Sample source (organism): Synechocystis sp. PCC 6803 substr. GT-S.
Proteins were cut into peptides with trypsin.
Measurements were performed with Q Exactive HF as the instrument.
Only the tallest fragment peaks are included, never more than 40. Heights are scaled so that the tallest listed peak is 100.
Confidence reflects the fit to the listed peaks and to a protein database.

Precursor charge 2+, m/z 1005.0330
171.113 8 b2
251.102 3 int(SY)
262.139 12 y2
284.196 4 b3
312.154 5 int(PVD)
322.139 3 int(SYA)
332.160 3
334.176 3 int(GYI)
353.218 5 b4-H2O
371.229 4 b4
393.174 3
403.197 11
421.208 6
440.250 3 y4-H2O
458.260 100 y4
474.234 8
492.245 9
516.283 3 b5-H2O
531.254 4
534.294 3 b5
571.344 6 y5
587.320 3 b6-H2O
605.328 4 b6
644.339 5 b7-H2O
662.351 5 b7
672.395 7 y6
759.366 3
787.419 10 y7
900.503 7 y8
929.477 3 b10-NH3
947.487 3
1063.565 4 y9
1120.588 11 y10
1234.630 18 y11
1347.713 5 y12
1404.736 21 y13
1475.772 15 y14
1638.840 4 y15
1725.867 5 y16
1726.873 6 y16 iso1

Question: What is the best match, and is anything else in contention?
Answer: VAISYAGLNGYIDTIPVDK (confidence 99%)

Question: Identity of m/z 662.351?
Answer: That peak, m/z 662.351, is b7: the first 7 residues (VAISYAG), charge 1+.

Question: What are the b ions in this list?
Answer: b2, b3, b4, b5, b6 and b7.